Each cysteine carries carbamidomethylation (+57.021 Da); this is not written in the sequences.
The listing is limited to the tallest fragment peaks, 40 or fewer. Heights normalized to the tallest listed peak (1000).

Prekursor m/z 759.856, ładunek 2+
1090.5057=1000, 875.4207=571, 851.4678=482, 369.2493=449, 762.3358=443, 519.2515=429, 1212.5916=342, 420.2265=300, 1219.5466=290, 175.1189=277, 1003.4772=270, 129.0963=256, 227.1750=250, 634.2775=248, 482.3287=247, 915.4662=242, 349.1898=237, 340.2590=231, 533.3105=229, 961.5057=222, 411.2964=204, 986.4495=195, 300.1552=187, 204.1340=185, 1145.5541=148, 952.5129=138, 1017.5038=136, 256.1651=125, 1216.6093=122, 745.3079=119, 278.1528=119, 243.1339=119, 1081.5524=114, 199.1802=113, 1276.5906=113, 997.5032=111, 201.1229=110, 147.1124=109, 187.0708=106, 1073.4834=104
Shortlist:
1) ADLESQLQDTQDR: 0.99
Mods: none; Chemical formula: C60H99N19O27; Calculated mass: 1517.6958 Da; Explained intensity: 45%; Bond coverage: 9 of 12; Residues the ladder does not order: A1-D2, T10-D12
Peak annotations: 175.1189 (y(1)) | 519.2515 (y(4)) | 634.2775 (y(5)) | 762.3358 (y(6)) | 875.4207 (y(7)) | 1003.4772 (y(8)) | 1090.5057 (y(9)) | 1219.5466 (y(10)) | 187.0708 (b(2)) | 300.1552 (b(3)) | 745.3079 (y(6)-NH3) | 986.4495 (y(8)-NH3) | 1073.4834 (y(9)-NH3) | 243.1339 (int(LE))

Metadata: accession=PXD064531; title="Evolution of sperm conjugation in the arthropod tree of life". Experimental condition: organism: Cuerna striata; material: spermatostyles (pooled from several males); extract: SDS-PAGE gel slice, in-gel tryptic digest; fraction: gel slice 2. The proteins had been digested by trypsin. Instrument for these spectra: Orbitrap Fusion Lumos.